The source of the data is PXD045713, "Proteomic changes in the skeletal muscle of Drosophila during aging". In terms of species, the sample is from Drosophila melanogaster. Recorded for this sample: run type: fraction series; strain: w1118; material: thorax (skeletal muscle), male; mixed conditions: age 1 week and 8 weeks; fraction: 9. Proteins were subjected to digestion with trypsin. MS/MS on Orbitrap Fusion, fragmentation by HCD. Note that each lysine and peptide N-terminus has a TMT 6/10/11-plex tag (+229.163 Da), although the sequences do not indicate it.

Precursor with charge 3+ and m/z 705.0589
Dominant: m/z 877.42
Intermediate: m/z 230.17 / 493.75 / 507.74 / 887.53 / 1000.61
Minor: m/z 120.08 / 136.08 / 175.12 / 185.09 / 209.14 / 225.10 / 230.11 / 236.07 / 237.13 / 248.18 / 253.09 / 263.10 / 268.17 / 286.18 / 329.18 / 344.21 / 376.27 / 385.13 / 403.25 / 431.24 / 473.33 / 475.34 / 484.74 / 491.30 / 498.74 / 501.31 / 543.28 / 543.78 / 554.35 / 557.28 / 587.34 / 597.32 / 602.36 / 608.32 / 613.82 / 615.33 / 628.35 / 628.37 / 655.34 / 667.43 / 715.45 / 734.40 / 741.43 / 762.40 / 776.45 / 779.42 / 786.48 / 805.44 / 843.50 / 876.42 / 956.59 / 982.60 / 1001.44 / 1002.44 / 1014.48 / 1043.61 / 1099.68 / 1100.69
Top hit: NSPSFDHVLTAITQVVR (99%)
Mods: only the fixed ones
Formula: C91[13C]4H154N25[15N]O28
Intensity explained: 79%
Backbone bonds with an ion: 13 of 16
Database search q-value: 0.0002
Annotated peaks:
  120.08 imm(F)
  175.12 y1
  185.09 internal-SP
  209.14 internal-HV-CO
  225.10 internal-DH-CO
  230.11 internal-TQ
  230.17 tag ion
  237.13 internal-HV
  253.09 internal-DH
  263.10 internal-FD
  268.17 internal-LTA-H2O
  286.18 internal-LTA
  329.18 internal-TQV
  344.21 b1
  403.25 a2
  431.24 b2
  498.74 b7-H2O++
  501.31 y4
  507.74 b7++
  557.28 b8++
  587.34 a4
  597.32 b4-H2O
  602.36 y5
  613.82 b9++
  615.33 b4
  655.34 b10-H2O++
  715.45 y6
  734.40 a5
  762.40 b5
  786.48 y7
  877.42 b6
  887.53 y8
  982.60 y9-H2O
  1000.61 y9
  1014.48 b7
  1099.68 y10
  1100.69 y10 M+1